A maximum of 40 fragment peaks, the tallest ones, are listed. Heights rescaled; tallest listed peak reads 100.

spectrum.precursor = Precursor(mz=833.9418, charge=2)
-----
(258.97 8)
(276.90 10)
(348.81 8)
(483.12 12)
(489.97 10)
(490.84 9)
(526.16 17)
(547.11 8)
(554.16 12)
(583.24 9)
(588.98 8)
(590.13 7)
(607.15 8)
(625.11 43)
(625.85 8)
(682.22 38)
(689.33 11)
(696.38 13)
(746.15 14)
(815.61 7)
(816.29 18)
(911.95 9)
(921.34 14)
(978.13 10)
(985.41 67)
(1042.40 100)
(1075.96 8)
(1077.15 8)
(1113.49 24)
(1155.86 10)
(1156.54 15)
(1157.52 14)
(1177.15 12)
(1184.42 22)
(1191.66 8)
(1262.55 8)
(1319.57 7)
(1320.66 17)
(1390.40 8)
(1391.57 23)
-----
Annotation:
* 547.11 = y5
* 689.33 = y7
* 746.15 = y8
* 985.41 = y11
* 1042.40 = y12
* 1113.49 = y13
* 1184.42 = y14
* 483.12 = b6
* 554.16 = b7
* 625.11 = b8
* 682.22 = b9
* 921.34 = b12
* 1191.66 = b16
* 1262.55 = b17
* 1391.57 = b18
* 258.97 = y2-17
* 607.15 = b8-18
* 526.16 = a7
Best match: AAAVAVAAGPAAGAAAAEEK (high)
Calculated monoisotopic mass: 1665.8686 Da
Explained intensity: 66%
Backbone bonds with an ion: 10 of 19
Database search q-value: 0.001
Neutral mass: 1665.869 Da
Peptide ends: one end was not made by the enzyme

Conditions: Proteolysis was carried out with trypsin. Tandem mass spectra were obtained on Orbitrap Fusion Lumos by means of CID fragmentation. Fragment tolerance: 0.5 m/z.